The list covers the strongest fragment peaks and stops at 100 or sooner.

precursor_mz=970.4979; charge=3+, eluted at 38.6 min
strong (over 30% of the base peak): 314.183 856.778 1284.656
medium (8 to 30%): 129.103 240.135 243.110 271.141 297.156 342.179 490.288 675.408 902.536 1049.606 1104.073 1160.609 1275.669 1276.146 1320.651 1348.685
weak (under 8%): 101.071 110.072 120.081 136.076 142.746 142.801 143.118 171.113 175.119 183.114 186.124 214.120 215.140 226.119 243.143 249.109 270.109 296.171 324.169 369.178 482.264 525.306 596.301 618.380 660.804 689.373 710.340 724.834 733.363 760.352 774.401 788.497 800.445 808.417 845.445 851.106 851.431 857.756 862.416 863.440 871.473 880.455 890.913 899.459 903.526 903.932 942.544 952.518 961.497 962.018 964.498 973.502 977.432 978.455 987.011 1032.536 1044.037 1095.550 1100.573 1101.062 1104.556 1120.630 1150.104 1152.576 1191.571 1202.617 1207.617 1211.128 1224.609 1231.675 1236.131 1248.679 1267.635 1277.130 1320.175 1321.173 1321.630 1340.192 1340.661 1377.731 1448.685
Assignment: GGVGAPGDVLNHEDTLEQAFNIGKKLTE
Assignment confidence: 99%
Molecular formula: C126H201N35O44 | Theoretical neutral mass: 2908.4567 Da | Precursor mass error: +5.2 ppm | Share of listed intensity explained: 58% | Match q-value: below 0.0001 | Observed mass: 2908.472 Da
Assignments: 249.109 [y2], 490.288 [y4], 618.380 [y5], 675.408 [y6], 788.497 [y7], 902.536 [y8], 1049.606 [y9], 525.306 [y9^2+], 1120.630 [y10], 1377.731 [y12], 689.373 [y12^2+], 987.011 [y17^2+], 1044.037 [y18^2+], 1100.573 [y19^2+], 1150.104 [y20^2+], 1207.617 [y21^2+], 1236.131 [y22^2+], 1284.656 [y23^2+], 1320.175 [y24^2+], 1348.685 [y25^2+], 899.459 [y25^3+], 214.120 [b3], 271.141 [b4], 342.179 [b5], 710.340 [b9], 1231.675 [y11-17], 845.445 [y15-17^2+], 1275.669 [y23-18^2+], 1276.146 [y23-17^2+], 1340.192 [y25-17^2+], 324.169 [b5-18], 186.124 [a3], 314.183 [a5], 964.498 [parent-18^3+], 143.118 [IG-28 internal], 171.113 [IG internal], 215.140 [TL internal], 226.119 [GAP internal], 270.109 [PGD internal], 369.178 [PGDV internal], 482.264 [PGDVL internal], 101.071 [Q immonium], 110.072 [H immonium], 120.081 [F immonium]

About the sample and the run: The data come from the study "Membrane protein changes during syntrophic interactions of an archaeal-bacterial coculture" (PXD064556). Species listed for the study: Nitratidesulfovibrio vulgaris str. Hildenborough and Methanococcus maripaludis S2. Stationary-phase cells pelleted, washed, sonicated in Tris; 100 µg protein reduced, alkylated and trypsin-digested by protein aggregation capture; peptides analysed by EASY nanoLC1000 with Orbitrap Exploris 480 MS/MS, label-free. Recorded for this sample: material: whole cells; medium: CCMA medium, anaerobic, 37 °C; time: stationary phase. The proteins had been digested by trypsin. Instrument = Orbitrap Exploris 480; fragmentation = HCD.